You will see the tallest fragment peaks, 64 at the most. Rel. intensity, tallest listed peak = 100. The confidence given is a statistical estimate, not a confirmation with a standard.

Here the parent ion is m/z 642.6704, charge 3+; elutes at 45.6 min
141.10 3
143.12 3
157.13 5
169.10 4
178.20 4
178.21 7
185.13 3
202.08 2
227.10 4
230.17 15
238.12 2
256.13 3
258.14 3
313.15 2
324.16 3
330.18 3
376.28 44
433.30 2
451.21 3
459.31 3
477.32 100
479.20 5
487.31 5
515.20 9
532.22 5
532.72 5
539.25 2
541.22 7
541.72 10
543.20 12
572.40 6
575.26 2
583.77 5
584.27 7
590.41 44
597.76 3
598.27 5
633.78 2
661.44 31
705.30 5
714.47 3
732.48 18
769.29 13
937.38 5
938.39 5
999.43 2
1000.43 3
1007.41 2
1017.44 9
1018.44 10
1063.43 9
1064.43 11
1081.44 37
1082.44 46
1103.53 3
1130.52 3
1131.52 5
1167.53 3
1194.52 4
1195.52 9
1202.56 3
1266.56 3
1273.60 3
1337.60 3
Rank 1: SNM[+15.9949]GHPEPASGLAALTK[+229.1629]
Confidence in the match: 0.95
Modified residues: oxidation on M3 and a TMT 6/10/11-plex tag on K17
Elemental formula: C79[13C]4H137N22[15N]O27S
Precursor mass error: +0.7 ppm
Explained intensity: 83%
Taxon: Mus musculus
Measured neutral mass: 1924.989 Da
Matched peaks: 376.28 = y1; 477.32 = y2; 590.41 = y3; 661.44 = y4; 732.48 = y5; 202.08 = b2; 543.20 = b5; 769.29 = b7; 937.38 = b9; 1081.44 = b11; 541.22 = b11(2+); 1194.52 = b12; 597.76 = b12(2+); 459.31 = y2-H2O; 572.40 = y3-H2O; 714.47 = y5-H2O; 479.20 = b5-CH4SO; 705.30 = b7-CH4SO; 1017.44 = b11-CH4SO; 1063.43 = b11-H2O; 532.22 = b11-H2O(2+); 1130.52 = b12-CH4SO; 515.20 = a5; 141.10 = internal-PA-CO; 157.13 = internal-LA-CO; 169.10 = internal-PA; 185.13 = internal-LA; 227.10 = internal-PE; 238.12 = internal-PAS-H2O; 256.13 = internal-PAS; 258.14 = internal-SGL; 313.15 = internal-PASG; 324.16 = internal-PEP; 539.25 = internal-PEPASG; 230.17 = tag ion; 532.72 = b11-H2O(2+) M+1; 938.39 = b9 M+1; 1018.44 = b11-CH4SO M+1; 1064.43 = b11-H2O M+1; 1082.44 = b11 M+1

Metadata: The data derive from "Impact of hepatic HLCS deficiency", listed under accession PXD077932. Organism of origin: Mus musculus. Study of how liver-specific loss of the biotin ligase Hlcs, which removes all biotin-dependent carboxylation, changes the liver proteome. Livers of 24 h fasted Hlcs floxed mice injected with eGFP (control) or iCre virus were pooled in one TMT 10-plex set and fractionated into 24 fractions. Conditions of this sample: run type: fraction series; material: liver; genotype: Hlcs floxed; time: 24 h fasted; tmt mix: eGFP-injected control and iCre-injected Hlcs liver knockout; fraction: 16. Cleavage enzyme: trypsin. Instrument and fragmentation method: Orbitrap Fusion Lumos, HCD.